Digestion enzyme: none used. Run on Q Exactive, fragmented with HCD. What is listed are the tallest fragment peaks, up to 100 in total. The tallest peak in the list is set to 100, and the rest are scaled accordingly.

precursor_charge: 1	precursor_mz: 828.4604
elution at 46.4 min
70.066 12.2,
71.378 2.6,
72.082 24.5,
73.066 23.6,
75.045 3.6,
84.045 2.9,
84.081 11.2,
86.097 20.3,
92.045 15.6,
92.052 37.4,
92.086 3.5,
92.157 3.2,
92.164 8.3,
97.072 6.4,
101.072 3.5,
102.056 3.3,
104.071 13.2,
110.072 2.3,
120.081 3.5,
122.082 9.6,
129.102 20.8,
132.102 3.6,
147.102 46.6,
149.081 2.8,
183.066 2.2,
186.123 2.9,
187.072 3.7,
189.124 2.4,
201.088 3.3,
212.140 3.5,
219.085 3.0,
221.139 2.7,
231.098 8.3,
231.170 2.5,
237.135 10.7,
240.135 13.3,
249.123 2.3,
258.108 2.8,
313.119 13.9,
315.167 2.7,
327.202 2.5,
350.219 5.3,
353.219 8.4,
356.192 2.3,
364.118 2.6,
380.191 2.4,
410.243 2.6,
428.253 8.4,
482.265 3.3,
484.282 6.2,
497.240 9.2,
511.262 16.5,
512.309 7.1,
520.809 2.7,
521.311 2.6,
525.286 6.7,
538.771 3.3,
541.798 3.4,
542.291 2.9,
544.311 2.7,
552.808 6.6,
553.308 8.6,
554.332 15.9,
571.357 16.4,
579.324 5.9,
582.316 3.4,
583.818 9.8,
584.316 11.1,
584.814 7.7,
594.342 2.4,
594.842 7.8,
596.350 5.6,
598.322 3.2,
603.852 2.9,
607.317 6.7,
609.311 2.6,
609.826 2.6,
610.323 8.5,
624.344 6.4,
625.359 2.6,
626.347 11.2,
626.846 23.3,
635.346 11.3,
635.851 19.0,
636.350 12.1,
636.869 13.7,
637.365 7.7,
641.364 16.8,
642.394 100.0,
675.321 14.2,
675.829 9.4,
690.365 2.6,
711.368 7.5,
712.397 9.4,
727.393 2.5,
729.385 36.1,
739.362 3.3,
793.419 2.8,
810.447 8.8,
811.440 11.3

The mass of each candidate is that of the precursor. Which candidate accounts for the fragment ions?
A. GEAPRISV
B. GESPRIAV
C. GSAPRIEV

Which one? A, GEAPRISV. In terms of matched b and y ions, the counts are 7 for A, 4 for B and 1 for C.

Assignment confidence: confident, 98%
Fragment matches: y_5 571.357, y_6 642.394, b_2 187.072, b_3 258.108, b_5 511.262, b_6 624.344, b_7 711.368, y_5-NH3 554.332, y_6-NH3 625.359, b_6-NH3 607.317, a_6 596.350, prec-H2O 810.447, prec-NH3 811.440, imm P 70.066, imm V 72.082, imm E-H2O 84.045, imm L/I 86.097, imm E 102.056